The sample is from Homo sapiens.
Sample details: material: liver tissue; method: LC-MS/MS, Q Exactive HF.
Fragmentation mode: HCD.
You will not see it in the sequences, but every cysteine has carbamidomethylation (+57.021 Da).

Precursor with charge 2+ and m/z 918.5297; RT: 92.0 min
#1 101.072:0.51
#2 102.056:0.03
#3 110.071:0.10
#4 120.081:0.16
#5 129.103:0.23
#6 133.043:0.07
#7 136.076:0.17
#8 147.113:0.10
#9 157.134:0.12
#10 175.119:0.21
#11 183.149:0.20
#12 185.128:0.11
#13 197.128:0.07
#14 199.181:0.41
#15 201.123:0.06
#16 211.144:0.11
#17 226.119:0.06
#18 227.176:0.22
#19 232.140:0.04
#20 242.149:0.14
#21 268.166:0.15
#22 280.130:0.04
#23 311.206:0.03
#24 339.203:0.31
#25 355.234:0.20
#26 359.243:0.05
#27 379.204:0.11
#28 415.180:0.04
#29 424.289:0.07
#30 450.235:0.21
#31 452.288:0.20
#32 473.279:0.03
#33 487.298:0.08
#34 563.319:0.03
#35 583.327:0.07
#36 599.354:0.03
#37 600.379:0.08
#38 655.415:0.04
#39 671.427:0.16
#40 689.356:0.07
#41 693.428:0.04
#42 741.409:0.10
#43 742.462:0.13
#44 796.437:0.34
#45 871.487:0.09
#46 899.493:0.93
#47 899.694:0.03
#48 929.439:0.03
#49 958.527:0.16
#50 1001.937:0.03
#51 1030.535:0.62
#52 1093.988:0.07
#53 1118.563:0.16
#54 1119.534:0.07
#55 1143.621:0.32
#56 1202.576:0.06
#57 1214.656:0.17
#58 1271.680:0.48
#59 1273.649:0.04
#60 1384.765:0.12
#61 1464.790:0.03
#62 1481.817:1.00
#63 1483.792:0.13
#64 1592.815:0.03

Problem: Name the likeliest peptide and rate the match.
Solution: LIQPLGAIMPISELQGR, 0.90

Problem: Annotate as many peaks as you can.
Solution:
* 1481.817 = y14
* 899.493 = y8
* 1030.535 = y9
* 101.072 = imm. Q
* 1271.680 = y12
* 199.181 = a2
* 796.437 = y15-H2O++
* 1143.621 = y10
* 339.203 = int(IQP)
* 227.176 = b2
* 175.119 = y1
* 355.234 = b3
* 452.288 = b4
* 183.149 = int(PL-CO)
* 1214.656 = y11
* 268.166 = int(PLG)
* 242.149 = int(IQ)
* 157.134 = int(AI-CO)
* 1384.765 = y13
* 211.144 = int(PL)
* 185.128 = int(AI)
* 741.409 = y14++
* 424.289 = a4
* 583.327 = int(PLGAIM)
* 689.356 = y6
* 226.119 = int(QP)
* 201.123 = int(IS)
* 693.428 = b7
* 232.140 = y2
* 102.056 = imm. E
* 473.279 = y4
* 1464.790 = y14-NH3

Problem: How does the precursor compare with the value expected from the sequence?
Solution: Theoretical m/z 918.5242; mass error +6.0 ppm.

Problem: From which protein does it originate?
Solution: Flavin-containing monooxygenase 5 (FMO5, P49326), residues 371 to 387.

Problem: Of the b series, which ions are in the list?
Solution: b2, b3, b4 and b7.

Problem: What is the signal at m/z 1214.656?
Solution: The signal at m/z 1214.656 is annotated y11: the last 11 residues (AIMPISELQGR), charge 1+.